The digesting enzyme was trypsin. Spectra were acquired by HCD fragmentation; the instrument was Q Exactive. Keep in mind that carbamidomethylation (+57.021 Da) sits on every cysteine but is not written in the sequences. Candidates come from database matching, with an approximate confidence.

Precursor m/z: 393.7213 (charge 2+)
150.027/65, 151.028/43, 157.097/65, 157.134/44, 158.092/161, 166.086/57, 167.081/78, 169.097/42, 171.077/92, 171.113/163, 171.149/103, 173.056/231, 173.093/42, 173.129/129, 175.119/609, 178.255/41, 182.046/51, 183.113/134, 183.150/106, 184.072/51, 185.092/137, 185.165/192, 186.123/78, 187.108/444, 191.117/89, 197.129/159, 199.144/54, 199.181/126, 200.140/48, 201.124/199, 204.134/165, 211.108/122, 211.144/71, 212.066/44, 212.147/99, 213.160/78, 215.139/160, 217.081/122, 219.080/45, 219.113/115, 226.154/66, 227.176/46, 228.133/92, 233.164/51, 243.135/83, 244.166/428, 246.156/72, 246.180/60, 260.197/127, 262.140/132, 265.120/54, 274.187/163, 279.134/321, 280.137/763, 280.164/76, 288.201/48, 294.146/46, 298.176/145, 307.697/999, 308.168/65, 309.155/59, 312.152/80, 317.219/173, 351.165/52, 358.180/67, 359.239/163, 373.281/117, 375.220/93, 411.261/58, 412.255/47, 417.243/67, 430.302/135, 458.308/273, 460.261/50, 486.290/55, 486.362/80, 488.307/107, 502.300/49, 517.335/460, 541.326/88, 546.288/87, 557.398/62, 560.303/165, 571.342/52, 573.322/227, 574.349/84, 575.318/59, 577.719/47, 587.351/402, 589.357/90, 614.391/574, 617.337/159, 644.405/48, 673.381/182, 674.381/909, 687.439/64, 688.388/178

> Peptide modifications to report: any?
Modifications to report: none.

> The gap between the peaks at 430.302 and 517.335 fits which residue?
The residue mass of serine (S) is 87.032, which matches the gap of 87.033.

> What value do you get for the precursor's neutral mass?
Neutral mass: 785.428 Da; formula: (m/z − 1.00728) × 2.

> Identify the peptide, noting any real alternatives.
GDPSLLGK (99%)

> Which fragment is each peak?
b(2)+ at 173.056, y(2)-H2O+ at 186.123, y(2)-NH3+ at 187.108, y(2)+ at 204.134, internal PSL-H2O at 280.164, internal PSL at 298.176, y(6)++ at 307.697, y(3)+ at 317.219, internal PSLL at 411.261, y(4)+ at 430.302, y(5)+ at 517.335, y(6)+ at 614.391
Probable co-eluting peptide: LSEVIAR/2 at m/z 394.24, with y(1)+ at 175.119, b(2)+ at 201.124, y(2)+ at 246.156, y(3)+ at 359.239, y(4)+ at 458.308, y(5)+ at 587.351, y(6)+ at 674.381